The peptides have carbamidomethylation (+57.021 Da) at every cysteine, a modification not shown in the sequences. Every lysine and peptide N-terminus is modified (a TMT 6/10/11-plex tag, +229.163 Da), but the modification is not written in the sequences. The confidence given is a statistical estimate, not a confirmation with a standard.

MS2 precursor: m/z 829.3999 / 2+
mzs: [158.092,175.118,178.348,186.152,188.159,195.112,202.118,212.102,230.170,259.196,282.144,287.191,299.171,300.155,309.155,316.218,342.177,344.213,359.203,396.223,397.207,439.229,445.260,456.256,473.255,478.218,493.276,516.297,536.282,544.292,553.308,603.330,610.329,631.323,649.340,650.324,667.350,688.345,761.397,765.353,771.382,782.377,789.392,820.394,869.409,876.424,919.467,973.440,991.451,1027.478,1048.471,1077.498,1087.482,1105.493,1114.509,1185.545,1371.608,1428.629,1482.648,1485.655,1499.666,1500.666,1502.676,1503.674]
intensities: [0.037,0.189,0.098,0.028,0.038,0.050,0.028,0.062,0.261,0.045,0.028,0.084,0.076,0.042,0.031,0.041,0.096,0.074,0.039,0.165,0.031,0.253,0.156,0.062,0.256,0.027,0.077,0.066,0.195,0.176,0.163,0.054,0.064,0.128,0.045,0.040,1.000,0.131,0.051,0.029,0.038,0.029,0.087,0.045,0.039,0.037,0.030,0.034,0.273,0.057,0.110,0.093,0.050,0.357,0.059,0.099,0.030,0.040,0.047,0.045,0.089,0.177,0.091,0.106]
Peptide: GGEASGTSDGGPPPSR
ID confidence: 99%
Modified residues: only the fixed ones
Calculated mass: 1656.7906 Da
Explained intensity: 81%
Cleavages seen: 14 of 15
Species: Homo sapiens
Residues the ladder does not order: P14-S15
Labelled peaks: 158.092 (y1-NH3), 175.118 (y1), 195.112 (PP internal), 212.102 (GGP internal), 230.170 (tag ion), 259.196 (a1), 282.144 (PPS internal), 287.191 (b1), 309.155 (GGPP internal), 316.218 (a2), 342.177 (y3-NH3), 344.213 (b2), 359.203 (y3), 439.229 (y4-NH3), 445.260 (a3), 456.256 (y4), 473.255 (b3), 516.297 (a4), 536.282 (y5-NH3), 544.292 (b4), 553.308 (y5), 603.330 (a5), 610.329 (y6), 631.323 (b5), 649.340 (y7-H2O), 650.324 (y7-NH3), 667.350 (y7), 688.345 (b6), 761.397 (a7), 765.353 (y8-NH3), 771.382 (b7-H2O), 782.377 (y8), 789.392 (b7), 820.394 (p-H2O++), 869.409 (y9), 876.424 (b8), 973.440 (b9-H2O), 991.451 (b9), 1027.478 (y11), 1048.471 (b10), 1077.498 (a11), 1087.482 (b11-H2O), 1105.493 (b11), 1114.509 (y12), 1185.545 (y13), 1371.608 (y15)

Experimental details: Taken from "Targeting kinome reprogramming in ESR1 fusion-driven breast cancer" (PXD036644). Species in the dataset: Homo sapiens and Mus musculus. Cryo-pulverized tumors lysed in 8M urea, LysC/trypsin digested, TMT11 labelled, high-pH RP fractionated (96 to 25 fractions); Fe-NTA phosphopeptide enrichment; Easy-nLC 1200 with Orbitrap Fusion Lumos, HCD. Proteins were proteolysed with trypsin. Fragmentation technique: HCD.